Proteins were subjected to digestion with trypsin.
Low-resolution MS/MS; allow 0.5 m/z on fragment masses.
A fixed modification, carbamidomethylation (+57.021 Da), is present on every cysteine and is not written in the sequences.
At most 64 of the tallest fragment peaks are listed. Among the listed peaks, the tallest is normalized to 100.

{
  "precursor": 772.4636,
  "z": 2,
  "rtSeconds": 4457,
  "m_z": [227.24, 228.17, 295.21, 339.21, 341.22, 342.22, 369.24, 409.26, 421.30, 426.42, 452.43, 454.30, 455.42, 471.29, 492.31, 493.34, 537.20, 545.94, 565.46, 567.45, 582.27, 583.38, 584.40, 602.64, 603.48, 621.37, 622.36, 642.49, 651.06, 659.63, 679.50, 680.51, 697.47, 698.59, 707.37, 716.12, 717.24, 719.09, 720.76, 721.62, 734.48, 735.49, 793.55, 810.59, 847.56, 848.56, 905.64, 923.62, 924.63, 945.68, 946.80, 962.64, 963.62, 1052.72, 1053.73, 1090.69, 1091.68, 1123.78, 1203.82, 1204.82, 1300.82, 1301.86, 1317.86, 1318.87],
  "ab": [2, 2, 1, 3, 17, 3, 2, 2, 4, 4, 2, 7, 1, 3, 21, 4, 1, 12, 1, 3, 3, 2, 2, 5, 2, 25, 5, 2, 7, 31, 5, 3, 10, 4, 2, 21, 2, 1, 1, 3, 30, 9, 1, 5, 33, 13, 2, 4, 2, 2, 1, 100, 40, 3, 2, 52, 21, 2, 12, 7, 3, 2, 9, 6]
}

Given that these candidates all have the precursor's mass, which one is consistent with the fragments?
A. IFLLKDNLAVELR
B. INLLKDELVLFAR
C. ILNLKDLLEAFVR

Which one? C, ILNLKDLLEAFVR. How many b and y ions match? 2 for A, 12 for B and 22 for C.

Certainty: very strong
Ions assigned: 227.24 b2+ | 341.22 b3+ | 421.30 y3+ | 426.42 a4+ | 454.30 b4+ | 455.42 b4+ isotope | 492.31 y4+ | 493.34 y4+ isotope | 545.94 y9++ | 565.46 b5-NH3+ | 602.64 y10++ | 621.37 y5+ | 622.36 y5+ isotope | 659.63 y11++ | 679.50 b6-H2O+ | 697.47 b6+ | 698.59 b6+ isotope | 716.12 y12++ | 734.48 y6+ | 735.49 y6+ isotope | 793.55 b7-NH3+ | 810.59 b7+ | 847.56 y7+ | 848.56 y7+ isotope | 905.64 b8-H2O+ | 923.62 b8+ | 924.63 b8+ isotope | 962.64 y8+ | 963.62 y8+ isotope | 1052.72 b9+ | 1053.73 b9+ isotope | 1090.69 y9+ | 1091.68 y9+ isotope | 1123.78 b10+ | 1203.82 y10+ | 1204.82 y10+ isotope | 1300.82 y11-NH3+ | 1301.86 y11-NH3+ isotope | 1317.86 y11+ | 1318.87 y11+ isotope